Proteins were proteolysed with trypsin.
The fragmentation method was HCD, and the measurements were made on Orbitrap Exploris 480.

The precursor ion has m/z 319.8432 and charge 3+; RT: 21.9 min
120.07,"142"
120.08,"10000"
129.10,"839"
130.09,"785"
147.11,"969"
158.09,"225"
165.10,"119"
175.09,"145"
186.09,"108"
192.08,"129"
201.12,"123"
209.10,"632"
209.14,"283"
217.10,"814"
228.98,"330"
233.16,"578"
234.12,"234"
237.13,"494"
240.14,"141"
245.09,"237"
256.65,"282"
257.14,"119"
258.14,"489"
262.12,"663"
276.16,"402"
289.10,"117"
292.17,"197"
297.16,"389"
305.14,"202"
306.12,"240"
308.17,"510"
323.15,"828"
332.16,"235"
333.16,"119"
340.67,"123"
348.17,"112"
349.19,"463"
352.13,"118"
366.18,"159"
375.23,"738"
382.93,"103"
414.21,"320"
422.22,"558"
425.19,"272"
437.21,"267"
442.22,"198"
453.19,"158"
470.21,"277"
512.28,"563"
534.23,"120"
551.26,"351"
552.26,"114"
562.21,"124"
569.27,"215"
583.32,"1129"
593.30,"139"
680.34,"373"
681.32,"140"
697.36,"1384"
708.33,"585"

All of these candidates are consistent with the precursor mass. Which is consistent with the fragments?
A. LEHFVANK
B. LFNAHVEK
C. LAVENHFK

B.

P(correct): 99%
Matched peaks: 147.11 y1, 276.16 y2, 375.23 y3, 512.28 y4, 256.65 y4 2+, 583.32 y5, 292.17 y5 2+, 697.36 y6, 349.19 y6 2+, 129.10 y1-H2O, 130.09 y1-NH3, 258.14 y2-H2O, 680.34 y6-NH3, 340.67 y6-NH3 2+, 414.21 y7-NH3 2+, 233.16 a2, 158.09 int NA-CO, 186.09 int NA, 209.10 int AH, 209.14 int HV-CO, 234.12 int FN-CO, 237.13 int HV, 262.12 int FN, 308.17 int AHV, 323.15 int NAH, 333.16 int FNA, 348.17 int HVE-H2O, 366.18 int HVE, 422.22 int NAHV, 437.21 int AHVE, 470.21 int FNAH, 120.08 immonium F